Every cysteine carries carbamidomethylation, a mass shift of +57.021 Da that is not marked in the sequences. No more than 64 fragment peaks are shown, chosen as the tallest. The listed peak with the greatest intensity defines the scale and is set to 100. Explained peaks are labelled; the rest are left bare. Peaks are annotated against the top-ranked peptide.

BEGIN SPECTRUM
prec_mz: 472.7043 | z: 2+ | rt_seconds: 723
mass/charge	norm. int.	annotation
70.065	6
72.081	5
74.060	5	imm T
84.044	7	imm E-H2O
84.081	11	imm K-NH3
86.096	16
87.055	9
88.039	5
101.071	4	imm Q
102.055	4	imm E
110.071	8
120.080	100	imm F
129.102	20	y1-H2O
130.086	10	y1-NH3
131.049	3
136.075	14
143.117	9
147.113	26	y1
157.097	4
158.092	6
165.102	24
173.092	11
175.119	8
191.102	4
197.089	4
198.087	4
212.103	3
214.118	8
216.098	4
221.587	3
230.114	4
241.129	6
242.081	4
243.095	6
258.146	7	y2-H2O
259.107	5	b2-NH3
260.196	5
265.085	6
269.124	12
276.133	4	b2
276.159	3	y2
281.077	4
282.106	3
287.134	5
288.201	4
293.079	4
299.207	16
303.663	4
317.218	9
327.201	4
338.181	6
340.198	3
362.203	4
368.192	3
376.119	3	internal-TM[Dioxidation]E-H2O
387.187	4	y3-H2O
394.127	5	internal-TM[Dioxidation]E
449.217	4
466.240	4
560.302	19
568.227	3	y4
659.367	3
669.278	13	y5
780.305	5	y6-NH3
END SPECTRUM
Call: FQTM[Dioxidation]EEK
Estimated confidence: fairly high, 90%
Modifications: dioxidation on M4
Chemical formula: C39H61N9O16S
Monoisotopic mass: 943.3957 Da
Bonds covered: 4 of 6
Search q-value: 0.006
Species: Homo sapiens
Neutral mass: 943.394 Da
Order not shown by the fragments: F1-Q2, M4-E5

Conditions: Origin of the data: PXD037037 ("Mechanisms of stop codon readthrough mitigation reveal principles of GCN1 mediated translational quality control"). Species listed for the study: Caenorhabditis elegans and Homo sapiens. Digest: trypsin. Which instrument and fragmentation? Q Exactive HF and HCD.